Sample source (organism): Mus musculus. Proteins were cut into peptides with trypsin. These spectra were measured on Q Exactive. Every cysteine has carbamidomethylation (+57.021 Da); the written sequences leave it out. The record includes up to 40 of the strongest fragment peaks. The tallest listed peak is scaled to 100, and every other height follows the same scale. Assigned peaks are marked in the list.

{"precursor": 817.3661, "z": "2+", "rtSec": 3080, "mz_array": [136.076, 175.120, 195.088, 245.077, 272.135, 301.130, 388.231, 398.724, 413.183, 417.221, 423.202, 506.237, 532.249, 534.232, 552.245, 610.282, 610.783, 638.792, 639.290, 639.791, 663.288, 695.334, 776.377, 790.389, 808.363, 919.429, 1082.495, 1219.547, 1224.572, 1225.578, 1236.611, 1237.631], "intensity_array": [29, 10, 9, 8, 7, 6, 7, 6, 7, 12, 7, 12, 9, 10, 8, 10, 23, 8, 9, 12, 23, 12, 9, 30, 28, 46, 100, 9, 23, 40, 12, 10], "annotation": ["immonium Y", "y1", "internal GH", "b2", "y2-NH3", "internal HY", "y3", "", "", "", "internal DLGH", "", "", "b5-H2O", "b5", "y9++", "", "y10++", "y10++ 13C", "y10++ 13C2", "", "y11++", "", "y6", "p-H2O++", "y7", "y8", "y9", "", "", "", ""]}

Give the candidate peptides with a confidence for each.
EDLGHYECELVNR
Confidence in the match: near certain, 99%

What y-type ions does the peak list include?
y1, y3, y6, y7, y8, y9, y10 and y11.

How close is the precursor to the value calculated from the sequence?
With a calculated m/z of 817.3674, the error comes to -1.6 ppm.